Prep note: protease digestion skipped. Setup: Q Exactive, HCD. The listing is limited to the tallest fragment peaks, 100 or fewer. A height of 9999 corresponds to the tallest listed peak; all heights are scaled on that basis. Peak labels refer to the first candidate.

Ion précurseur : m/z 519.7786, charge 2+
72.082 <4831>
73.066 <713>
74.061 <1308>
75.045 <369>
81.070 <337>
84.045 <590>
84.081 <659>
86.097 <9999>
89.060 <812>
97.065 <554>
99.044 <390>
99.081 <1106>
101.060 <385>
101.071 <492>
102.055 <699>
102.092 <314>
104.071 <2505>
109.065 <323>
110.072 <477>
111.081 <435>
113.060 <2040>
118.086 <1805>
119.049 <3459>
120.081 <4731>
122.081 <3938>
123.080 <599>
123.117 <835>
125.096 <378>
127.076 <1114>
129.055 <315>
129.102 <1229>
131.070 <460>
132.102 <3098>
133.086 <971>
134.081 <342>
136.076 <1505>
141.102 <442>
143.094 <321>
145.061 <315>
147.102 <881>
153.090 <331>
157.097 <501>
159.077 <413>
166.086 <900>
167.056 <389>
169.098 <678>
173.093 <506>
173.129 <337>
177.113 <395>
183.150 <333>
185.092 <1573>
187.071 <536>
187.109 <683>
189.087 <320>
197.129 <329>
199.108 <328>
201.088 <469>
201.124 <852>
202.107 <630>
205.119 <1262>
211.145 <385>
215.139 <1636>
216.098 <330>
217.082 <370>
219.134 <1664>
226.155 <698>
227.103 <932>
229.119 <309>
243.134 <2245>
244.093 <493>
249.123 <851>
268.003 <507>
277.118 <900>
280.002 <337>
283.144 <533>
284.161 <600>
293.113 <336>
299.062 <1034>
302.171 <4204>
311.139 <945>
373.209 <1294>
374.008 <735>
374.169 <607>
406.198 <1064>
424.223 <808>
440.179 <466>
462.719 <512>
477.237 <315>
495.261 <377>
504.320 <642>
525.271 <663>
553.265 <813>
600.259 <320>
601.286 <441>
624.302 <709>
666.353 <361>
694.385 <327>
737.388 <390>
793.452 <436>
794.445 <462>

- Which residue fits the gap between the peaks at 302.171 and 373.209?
  The step is 71.038; alanine (A) has residue mass 71.037 and matches it.

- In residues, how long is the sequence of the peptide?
  The peptide has 9 residues.

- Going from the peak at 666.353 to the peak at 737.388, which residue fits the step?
  A residue mass of 71.037, that of alanine (A), matches the observed gap of 71.035.

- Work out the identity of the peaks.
  118.086 y1 +V
205.119 y2 +S
302.171 y3 +P
373.209 y4 +A
243.134 b2 +LE
406.198 b3 +Y
553.265 b4 +F
666.353 b5 +I
737.388 b6 +A
187.109 y2-H2O
284.161 y3-H2O
215.139 a2
525.271 a4
424.223 int YFI
440.179 int EYF
495.261 int YFIA
72.082 V immonium
84.045 E-H2O immonium
86.097 L/I immonium
102.055 E immonium
120.081 F immonium
136.076 Y immonium

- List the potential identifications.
  1. LEYFIAPSV | high, 99%

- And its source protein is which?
  Protein zwilch homolog (ZWILCH, Q9H900), residues 447 to 455.

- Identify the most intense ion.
  m/z 86.097 is labelled L/I immonium, which refers to the immonium ion of leucine or isoleucine.

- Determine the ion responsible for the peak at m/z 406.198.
  The m/z 406.198 peak is b3, meaning the first 3 residues (LEY), charge 1+.